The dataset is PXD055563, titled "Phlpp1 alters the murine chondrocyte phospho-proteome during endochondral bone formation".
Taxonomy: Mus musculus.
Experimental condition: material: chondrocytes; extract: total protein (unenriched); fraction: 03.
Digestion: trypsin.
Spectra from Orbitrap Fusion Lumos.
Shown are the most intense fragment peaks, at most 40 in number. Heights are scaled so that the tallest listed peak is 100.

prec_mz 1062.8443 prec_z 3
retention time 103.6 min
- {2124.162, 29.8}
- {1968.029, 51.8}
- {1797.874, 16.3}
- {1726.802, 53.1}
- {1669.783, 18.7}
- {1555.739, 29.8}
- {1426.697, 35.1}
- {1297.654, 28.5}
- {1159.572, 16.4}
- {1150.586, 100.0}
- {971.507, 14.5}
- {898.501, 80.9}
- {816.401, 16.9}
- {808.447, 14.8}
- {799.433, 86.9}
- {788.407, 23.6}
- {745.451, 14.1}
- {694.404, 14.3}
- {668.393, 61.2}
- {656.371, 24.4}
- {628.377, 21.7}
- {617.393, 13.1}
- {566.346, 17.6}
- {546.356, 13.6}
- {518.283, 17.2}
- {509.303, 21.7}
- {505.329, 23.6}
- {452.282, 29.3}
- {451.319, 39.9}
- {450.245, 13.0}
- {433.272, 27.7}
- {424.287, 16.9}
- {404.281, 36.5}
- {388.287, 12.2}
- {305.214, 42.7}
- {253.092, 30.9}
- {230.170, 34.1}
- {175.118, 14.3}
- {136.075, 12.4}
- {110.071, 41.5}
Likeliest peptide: [TMTpro]-VTYMVHDFEEGGGVAMGMYNQDK[TMTpro] - confident
Modifications: a TMTpro tag on the N-terminus and a TMTpro tag on K23
Chemical formula: C127[13C]14H214N30[15N]4O43S3
Calculated monoisotopic mass: 3185.5117 Da
Error: -0.2 ppm
Cleavages seen: 18 of 22
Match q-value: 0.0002
Ion assignments:
ion	m/z
immonium H	110.071
immonium Y	136.075
int. HD	253.092
tag ion	305.214
b1	404.281
y1	451.319
b2	505.329
b6++	518.283
y2	566.346
b3	668.393
y3	694.404
b4	799.433
y4	808.447
y13++	816.401
b5	898.501
y5	971.507
b7	1150.586
y7	1159.572
b8	1297.654
b9	1426.697
b10	1555.739
b12	1669.783
b13	1726.802